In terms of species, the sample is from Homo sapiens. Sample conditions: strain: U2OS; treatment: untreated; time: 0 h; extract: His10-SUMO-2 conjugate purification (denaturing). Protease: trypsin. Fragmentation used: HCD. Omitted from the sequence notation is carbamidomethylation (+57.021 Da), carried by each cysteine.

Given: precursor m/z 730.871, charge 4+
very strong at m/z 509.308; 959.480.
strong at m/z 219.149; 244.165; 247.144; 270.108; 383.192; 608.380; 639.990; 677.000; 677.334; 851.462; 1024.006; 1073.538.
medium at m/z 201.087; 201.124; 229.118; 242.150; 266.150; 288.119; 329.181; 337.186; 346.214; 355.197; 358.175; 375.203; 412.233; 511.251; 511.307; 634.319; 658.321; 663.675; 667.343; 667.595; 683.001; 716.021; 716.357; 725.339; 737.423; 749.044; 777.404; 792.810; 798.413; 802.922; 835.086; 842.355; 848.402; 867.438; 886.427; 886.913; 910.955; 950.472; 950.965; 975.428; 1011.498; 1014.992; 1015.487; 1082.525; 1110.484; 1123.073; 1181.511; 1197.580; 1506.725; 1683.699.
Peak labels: 412.233 -> y3 +HQK, 511.307 -> y4 +V, 777.404 -> y6 +HE, 802.922 -> y14^2, 867.438 -> y15^2 +E, 910.955 -> y16^2 +S, 959.480 -> y17^2 +P, 639.990 -> y17^3, 1024.006 -> y18^2 +E, 683.001 -> y18^3, 1073.538 -> y19^2 +V, 716.021 -> y19^3, 1123.073 -> y20^2 +V, 749.044 -> y20^3, 201.087 -> b2 +EA, 288.119 -> b3 +S, 950.472 -> y17-H2O^2, 950.965 -> y17-NH3^2, 1014.992 -> y18-H2O^2, 1015.487 -> y18-NH3^2, 270.108 -> b3-H2O, 383.192 -> b4-H2O, 511.251 -> b5-H2O, 658.321 -> b6-H2O, 201.124 -> internal-SL, 219.149 -> internal-FV-CO, 229.118 -> internal-VE, 242.150 -> internal-LQ, 247.144 -> internal-FV, 329.181 -> internal-SLQ, 346.214 -> internal-FVV, 375.203 -> internal-QFV, 716.357 -> y19^3 M+1
Best hit: EASLQFVVEPSEATNRSVQAHEVHQK
Chance of being right: 90%
PTMs: none
Share of listed intensity explained: 56%
Backbone bonds with an ion: 12 of 25
From protein: Centromere protein C (CENPC, Q03188)
Protein's organism: Homo sapiens
Residues the ladder does not order: E1-A2, L4-F6, A13-A20, H21-E22, H24-K26